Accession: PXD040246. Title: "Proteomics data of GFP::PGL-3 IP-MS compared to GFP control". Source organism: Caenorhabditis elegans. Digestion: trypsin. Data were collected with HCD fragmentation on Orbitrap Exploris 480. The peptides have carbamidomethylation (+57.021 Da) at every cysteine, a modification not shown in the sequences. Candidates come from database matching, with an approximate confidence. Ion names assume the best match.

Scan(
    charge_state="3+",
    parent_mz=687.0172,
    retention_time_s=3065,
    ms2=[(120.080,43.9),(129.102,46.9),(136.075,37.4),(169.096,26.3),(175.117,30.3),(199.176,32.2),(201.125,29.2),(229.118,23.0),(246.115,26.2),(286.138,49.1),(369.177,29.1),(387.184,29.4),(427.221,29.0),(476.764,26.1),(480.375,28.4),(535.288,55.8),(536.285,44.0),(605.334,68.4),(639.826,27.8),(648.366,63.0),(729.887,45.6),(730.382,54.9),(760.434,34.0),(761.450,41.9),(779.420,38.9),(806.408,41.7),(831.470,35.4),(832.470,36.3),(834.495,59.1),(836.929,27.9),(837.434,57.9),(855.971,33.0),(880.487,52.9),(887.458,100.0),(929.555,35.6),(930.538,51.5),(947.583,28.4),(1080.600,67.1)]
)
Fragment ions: 120.080 F immonium | 129.102 y1-H2O | 136.075 Y immonium | 286.138 b3 | 369.177 b4-H2O | 387.184 b4 | 605.334 y5 | 729.887 y12^2+ | 730.382 y12^2+ M+1 | 779.420 y13^2+ | 836.929 y14^2+ | 880.487 y7 | 887.458 y15^2+ | 1080.600 y9
Rank 1: DGITDVSYQSIFKPIM[Oxidation]TK (good)
Molecular formula: C92H147N21O30S
Explained intensity: 44%
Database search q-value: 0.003
Protein: Histone deacetylase 1 (hda-1, O17695)
Location: 234-251
Protein's organism: Caenorhabditis elegans
Observed mass: 2058.030 Da
Order taken from the database: D1-I3, S7-Q9, S10-I11, F12-K13, P14-K18